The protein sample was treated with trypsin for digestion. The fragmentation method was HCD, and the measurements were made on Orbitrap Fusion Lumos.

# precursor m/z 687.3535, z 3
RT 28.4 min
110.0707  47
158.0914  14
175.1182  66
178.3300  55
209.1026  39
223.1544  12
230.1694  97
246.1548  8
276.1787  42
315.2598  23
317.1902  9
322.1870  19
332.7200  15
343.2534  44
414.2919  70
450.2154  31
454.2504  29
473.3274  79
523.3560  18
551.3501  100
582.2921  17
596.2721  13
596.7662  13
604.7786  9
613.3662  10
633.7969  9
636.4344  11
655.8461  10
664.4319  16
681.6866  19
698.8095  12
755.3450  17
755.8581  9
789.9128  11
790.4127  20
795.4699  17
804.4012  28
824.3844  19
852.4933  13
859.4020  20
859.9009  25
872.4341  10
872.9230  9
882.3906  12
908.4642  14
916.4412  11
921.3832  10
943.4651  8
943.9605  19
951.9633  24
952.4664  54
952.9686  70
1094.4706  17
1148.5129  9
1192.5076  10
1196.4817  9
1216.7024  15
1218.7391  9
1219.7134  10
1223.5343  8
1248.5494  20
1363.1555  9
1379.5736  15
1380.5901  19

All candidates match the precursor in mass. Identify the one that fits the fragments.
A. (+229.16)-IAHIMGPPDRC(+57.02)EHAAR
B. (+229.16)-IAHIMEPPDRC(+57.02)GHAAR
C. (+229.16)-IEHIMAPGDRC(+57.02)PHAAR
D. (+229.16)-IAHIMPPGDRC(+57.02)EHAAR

Choice A ((+229.16)-IAHIMGPPDRC(+57.02)EHAAR). The number of matched b and y ions is 19 for A, 16 for B, 8 for C and 17 for D.

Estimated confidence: 99%
Explained peaks: 110.0707 H immonium, 158.0914 y1-17, 175.1182 y1, 209.1026 internal AH, 230.1694 cleaved tag, 246.1548 y2, 276.1787 b3(2+), 315.2598 a1, 317.1902 y3, 322.1870 internal AHI, 332.7200 b4(2+), 343.2534 b1, 414.2919 b2, 450.2154 y7(2+), 454.2504 y4, 523.3560 a3, 551.3501 b3, 596.2721 y10-17(2+), 604.7786 y10(2+), 636.4344 a4, 664.4319 b4, 681.6866 parent-17(3+), 698.8095 y12(2+), 755.3450 y13(2+), 795.4699 b5, 852.4933 b6, 859.4020 y15(2+), 859.9009 y15(2+) M+1, 872.4341 b13(2+), 882.3906 y7-17, 943.4651 b15(2+), 943.9605 b15(2+) M+1, 1094.4706 y9-17, 1248.5494 y11-17, 1379.5736 y12-17